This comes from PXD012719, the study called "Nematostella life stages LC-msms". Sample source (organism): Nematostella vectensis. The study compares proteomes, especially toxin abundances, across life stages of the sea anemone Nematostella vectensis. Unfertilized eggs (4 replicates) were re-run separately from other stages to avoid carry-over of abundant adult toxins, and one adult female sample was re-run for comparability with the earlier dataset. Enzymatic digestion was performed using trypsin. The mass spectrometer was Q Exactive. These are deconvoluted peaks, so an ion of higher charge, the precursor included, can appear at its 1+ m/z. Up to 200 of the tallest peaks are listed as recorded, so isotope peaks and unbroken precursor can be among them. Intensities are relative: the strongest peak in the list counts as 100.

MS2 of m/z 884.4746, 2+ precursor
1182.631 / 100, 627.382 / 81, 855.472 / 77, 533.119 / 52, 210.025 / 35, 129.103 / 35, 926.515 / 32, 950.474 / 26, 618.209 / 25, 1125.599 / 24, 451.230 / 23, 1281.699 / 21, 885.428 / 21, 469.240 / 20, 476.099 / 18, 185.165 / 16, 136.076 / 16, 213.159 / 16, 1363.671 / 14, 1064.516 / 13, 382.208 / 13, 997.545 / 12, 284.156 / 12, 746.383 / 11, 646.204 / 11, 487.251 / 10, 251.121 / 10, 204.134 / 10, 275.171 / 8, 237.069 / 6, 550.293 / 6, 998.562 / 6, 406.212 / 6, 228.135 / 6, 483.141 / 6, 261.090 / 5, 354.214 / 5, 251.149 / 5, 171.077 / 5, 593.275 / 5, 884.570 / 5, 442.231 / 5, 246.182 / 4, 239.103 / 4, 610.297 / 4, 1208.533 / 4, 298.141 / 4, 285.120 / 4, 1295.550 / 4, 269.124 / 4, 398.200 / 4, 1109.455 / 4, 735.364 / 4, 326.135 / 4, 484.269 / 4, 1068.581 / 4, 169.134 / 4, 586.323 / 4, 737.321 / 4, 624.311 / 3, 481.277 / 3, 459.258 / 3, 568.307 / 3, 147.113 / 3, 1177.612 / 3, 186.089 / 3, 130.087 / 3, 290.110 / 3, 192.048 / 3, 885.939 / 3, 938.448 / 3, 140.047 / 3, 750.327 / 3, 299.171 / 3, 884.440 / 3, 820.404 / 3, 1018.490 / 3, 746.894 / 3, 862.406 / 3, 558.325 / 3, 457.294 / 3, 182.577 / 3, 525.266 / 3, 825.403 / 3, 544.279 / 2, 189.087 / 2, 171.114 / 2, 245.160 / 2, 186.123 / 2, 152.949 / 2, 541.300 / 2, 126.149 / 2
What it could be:
1) STLGGAVGGAAAPMPGNIVK [0.99]
Modifications: none
Molecular formula: C76H130N22O24S
Calculated monoisotopic mass: 1766.9349 Da
Error: -0.1 ppm
Neutral mass: 1766.935 Da
Matched peaks: 129.103 [y(1)-H2O], 130.087 [y(1)-NH3], 147.113 [y(1)], 171.077 [b(2)-H2O], 171.114 [int. LG], 185.165 [int. IV-CO], 186.089 [int. GGA], 189.087 [b(2)], 213.159 [int. IV], 228.135 [int. NI], 246.182 [y(2)], 269.124 [int. PGN], 299.171 [int. LGGA], 382.208 [int. PGNI], 398.200 [b(5)-H2O], 459.258 [a(6)], 469.240 [b(6)-H2O], 481.277 [int. PGNIV], 487.251 [b(6)], 558.325 [a(7)], 568.307 [b(7)-H2O], 586.323 [b(7)], 627.382 [y(6)], 855.472 [y(8)], 926.515 [y(9)], 997.545 [y(10)], 1068.581 [y(11)], 1125.599 [y(12)], 1182.631 [y(13)], 1281.699 [y(14)]